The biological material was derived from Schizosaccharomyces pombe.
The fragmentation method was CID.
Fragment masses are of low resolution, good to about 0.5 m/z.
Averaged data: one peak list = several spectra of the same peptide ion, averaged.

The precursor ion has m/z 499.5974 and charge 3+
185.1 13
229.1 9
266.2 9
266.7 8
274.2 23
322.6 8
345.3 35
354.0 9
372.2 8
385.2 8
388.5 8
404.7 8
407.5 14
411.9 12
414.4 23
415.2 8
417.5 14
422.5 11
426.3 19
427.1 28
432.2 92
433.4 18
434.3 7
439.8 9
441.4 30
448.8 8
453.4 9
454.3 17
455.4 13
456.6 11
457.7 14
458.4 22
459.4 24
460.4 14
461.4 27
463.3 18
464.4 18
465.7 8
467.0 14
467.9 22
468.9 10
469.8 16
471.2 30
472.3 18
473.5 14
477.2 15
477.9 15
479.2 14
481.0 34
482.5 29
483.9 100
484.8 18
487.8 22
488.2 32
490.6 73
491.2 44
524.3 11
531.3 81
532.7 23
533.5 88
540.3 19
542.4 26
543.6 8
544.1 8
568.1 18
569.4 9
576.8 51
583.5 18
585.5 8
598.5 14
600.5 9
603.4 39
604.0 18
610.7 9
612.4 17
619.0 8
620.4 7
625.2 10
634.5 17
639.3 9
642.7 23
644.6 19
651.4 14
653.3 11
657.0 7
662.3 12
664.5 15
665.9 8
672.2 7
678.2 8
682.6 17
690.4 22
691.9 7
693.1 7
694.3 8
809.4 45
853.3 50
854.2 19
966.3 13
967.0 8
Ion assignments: 274.2 y2; 345.3 y3; 432.2 y4; 531.3 y5; 404.7 y7++; 690.4 b6; 853.3 b7; 483.9 b8++; 533.5 b9++; 576.8 b10++; 612.4 b11++; 229.1 b2-H2O; 672.2 b6-H2O; 603.4 b11-H2O++; 433.4 y4 13C; 854.2 b7 13C
Peptide candidates:
1) M[Oxidation]VNTEVYIVSAVR (prob. 99%)
Elemental formula: C65H109N17O21S | Calculated monoisotopic mass: 1495.7705 Da | Intensity explained: 33% | Backbone bonds with an ion: 6 of 12 | Protein: Acetyl-CoA acetyltransferase (erg10, Q9UQW6) | Location: 1-13 | Species: Schizosaccharomyces pombe | Residues the ladder does not order: M1-V6, V12-R13